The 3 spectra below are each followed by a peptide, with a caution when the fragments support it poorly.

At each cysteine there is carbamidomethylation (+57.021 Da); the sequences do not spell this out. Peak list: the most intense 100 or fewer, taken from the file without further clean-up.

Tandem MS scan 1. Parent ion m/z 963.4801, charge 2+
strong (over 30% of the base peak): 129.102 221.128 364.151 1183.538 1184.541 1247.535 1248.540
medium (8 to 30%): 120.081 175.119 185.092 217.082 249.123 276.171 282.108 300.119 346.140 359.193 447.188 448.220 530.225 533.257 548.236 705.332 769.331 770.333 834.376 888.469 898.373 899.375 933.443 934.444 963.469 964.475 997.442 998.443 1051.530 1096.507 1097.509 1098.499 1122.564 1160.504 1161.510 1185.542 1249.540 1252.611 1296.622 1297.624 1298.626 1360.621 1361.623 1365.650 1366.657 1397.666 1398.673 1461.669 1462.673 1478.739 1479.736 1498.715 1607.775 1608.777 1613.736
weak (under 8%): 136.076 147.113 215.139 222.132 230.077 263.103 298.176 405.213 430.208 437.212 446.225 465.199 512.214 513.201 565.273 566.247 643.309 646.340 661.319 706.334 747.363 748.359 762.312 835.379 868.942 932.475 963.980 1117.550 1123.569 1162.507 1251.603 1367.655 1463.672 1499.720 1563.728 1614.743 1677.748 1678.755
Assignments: imm(F) 120.081; y1-H2O 129.102; imm(Y) 136.076; y1 147.113; y3 359.193; y4 446.225; y5 533.257; y6 646.340; y8 888.469; y9 1051.530; y10 1122.564; y10 iso1 1123.569; y11 1251.603; y11 iso1 1252.611; y12 1365.650; y12 iso1 1366.657; y12 iso2 1367.655; y13 1478.739; y13 iso1 1479.736; y14 1607.775; y14 iso1 1608.777
Peptide call: (ac)-FKEINEAYEILSSPDK at M+1, probability 99%
Formula: C87H133N19O30

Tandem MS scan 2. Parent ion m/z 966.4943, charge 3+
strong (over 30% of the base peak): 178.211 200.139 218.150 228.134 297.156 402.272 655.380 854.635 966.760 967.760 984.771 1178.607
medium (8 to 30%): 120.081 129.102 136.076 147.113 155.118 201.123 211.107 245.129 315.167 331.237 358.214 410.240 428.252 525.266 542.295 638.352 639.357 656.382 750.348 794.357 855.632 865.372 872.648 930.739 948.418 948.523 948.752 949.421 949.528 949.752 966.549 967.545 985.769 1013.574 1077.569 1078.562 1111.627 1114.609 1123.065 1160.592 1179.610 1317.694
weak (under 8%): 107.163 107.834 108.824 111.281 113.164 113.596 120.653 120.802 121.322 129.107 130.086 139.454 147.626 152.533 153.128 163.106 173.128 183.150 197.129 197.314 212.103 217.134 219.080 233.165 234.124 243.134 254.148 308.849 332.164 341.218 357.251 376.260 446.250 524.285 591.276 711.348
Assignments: none made
Peptide call: unknown

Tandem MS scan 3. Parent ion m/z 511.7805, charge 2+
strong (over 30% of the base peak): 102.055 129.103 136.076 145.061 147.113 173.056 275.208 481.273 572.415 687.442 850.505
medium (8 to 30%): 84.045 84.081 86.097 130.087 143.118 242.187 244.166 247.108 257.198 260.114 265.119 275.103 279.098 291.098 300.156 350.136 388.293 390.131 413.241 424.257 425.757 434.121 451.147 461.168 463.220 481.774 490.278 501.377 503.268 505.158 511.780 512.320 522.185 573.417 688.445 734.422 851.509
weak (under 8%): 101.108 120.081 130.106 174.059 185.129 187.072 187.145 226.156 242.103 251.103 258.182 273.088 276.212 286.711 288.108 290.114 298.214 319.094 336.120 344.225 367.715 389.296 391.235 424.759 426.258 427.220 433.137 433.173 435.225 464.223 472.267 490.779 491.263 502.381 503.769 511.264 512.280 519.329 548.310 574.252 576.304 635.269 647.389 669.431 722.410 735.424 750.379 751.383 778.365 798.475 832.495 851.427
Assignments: imm(E-H2O) 84.045; imm(K-NH3) 84.081; imm(L/I) 86.097; imm(K) 101.108; imm(E) 102.055; y1-H2O 129.103; y1-NH3 130.087; y1-H2O iso1 130.106; imm(Y) 136.076; y1 147.113; y2-H2O 257.198; y2-NH3 258.182; y2 275.208; y2 iso1 276.212; y5^2 286.711; int(ALI) 298.214; int(DAL) 300.156; y6^2 344.225; int(YDA) 350.136; y3 388.293; y3 iso1 389.296; int(DALI) 413.241; y7^2 425.757; y7^2 iso1 426.258; int(YDAL) 463.220; int(YDAL) iso1 464.223; y4 501.377; y4 iso1 502.381; y5 572.415; y5 iso1 573.417; y6-H2O 669.431; y6 687.442; y6 iso1 688.445; y7-H2O 832.495; y7 850.505; y7 iso1 851.509
Peptide call: (ac)-EYDALIKK at M+1, probability 90%
Formula: C47H76N10O15

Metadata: Organism of origin: Borreliella burgdorferi. Proteome resource for common Borrelia burgdorferi isolates, built from total proteome, secretome and membrane proteome datasets of laboratory and infective isolates grown under different conditions. These runs cover B31 in stationary phase, surface-biotinylated membrane proteome of B31-5A4, and a high pH fractionated total proteome of B31-5A4.